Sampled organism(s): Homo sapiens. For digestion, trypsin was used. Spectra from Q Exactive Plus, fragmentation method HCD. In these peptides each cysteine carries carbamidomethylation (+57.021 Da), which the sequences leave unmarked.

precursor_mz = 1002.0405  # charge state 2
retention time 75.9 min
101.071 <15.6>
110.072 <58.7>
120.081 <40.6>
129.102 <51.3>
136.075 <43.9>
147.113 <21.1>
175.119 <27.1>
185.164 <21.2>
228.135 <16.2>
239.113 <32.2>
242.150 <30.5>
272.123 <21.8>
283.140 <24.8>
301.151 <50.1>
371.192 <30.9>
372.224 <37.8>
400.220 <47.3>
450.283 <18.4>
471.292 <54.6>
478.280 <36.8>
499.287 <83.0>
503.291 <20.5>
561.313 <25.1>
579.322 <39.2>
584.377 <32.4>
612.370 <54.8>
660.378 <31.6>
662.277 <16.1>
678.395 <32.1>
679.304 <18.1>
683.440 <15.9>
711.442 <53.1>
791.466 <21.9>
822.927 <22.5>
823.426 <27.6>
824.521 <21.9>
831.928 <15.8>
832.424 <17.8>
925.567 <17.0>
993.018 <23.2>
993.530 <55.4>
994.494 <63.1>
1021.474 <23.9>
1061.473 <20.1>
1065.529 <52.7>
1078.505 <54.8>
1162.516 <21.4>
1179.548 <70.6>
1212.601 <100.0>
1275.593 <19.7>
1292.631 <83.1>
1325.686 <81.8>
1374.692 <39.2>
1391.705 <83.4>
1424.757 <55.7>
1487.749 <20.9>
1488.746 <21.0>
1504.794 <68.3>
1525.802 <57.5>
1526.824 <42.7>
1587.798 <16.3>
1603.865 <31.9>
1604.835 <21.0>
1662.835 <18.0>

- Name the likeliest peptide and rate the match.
  IGAVHTVIFAGFSAESLAGR (0.99)

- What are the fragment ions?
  [(110.07, "Imm-H"), (120.08, "Imm-F"), (175.12, "y(1)"), (228.14, "int GAV"), (242.15, "b(3)"), (450.28, "a(5)"), (478.28, "b(5)"), (503.29, "y(5)"), (561.31, "b(6)-18"), (579.32, "b(6)"), (660.38, "b(7)-18"), (678.40, "b(7)"), (791.47, "b(8)"), (822.93, "y(16)-18^2"), (823.43, "y(16)-17^2"), (831.93, "y(16)^2"), (832.42, "y(16)^2 13C"), (993.02, "precursor-18^2"), (993.53, "precursor-17^2"), (994.49, "y(10)"), (1065.53, "y(11)"), (1212.60, "y(12)"), (1325.69, "y(13)"), (1424.76, "y(14)"), (1525.80, "y(15)"), (1587.80, "b(16)"), (1662.84, "y(16)")]